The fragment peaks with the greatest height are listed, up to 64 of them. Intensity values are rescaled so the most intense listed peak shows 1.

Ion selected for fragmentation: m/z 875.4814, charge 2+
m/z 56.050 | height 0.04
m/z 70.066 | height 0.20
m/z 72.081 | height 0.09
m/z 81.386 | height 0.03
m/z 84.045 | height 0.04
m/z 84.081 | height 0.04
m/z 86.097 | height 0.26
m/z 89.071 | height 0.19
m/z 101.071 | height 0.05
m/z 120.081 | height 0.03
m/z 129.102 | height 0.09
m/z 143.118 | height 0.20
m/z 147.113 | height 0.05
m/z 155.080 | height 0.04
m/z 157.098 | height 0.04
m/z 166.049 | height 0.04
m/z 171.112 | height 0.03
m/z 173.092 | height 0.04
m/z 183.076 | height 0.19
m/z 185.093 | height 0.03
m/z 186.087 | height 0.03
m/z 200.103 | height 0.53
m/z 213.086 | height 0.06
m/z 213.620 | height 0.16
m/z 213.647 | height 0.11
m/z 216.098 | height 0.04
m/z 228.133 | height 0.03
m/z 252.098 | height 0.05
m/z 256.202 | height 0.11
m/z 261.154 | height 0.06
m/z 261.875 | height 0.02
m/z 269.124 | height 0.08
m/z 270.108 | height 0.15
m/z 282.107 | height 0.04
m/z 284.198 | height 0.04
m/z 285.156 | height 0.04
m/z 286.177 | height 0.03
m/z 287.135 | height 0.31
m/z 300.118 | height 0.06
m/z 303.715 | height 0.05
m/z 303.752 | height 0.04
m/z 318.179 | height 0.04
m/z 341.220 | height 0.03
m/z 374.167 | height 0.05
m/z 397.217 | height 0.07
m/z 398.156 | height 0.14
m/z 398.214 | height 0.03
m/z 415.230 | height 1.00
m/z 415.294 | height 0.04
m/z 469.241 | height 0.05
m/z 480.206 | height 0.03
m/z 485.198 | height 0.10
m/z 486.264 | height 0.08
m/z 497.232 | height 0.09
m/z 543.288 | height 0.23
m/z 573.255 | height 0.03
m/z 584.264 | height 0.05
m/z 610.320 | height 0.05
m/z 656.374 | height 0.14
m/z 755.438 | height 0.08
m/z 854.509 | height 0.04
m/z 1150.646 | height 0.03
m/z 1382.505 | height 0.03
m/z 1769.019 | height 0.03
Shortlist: {"AQSPDGQVIVVLGAPGNK": 0.99}
Chemical formula: C76H128N22O25 | Theoretical neutral mass: 1748.9421 Da | Error: +3.5 ppm | Intensity explained: 75% | Measured neutral mass: 1748.948 Da | Order not fixed by the main ion series: A1-Q2, P4-I9
Fragment ions: 70.066: Imm-P, 72.081: Imm-V, 84.045: Imm-Q-NH3, 84.081: Imm-K-NH3, 86.097: Imm-L/I, 101.071: Imm-Q, 129.102: y1-H2O, 143.118: internal-LG-CO, 147.113: y1, 155.080: internal-PG, 157.098: internal-SP-CO, 171.112: internal-LG, 183.076: b2-NH3, 185.093: internal-SP, 186.087: internal-GQ, 200.103: b2, 213.086: internal-PD, 216.098: internal-QS, 228.133: internal-QV, 261.154: y2, 269.124: b3-H2O, 270.108: b3-NH3, 282.107: internal-SPD-H2O, 285.156: internal-GQV, 287.135: b3, 300.118: internal-SPD, 318.179: y3, 341.220: internal-QVI, 397.217: y4-H2O, 415.230: y4, 469.241: y5-NH3, 486.264: y5, 497.232: internal-PDGQV, 543.288: y6, 610.320: internal-PDGQVI, 656.374: y7, 755.438: y8, 854.509: y9

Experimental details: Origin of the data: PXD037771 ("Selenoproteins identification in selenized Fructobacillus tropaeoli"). The sample originates from Fructobacillus tropaeoli. Sample conditions: strain: CRL 2034; material: cell-free extract; medium: MRSf; time: 24 h growth; extract: size-exclusion chromatography selenium peak fraction, trypsin digest. The proteins underwent trypsin digestion. Spectra were acquired by HCD fragmentation; the instrument was Q Exactive HF.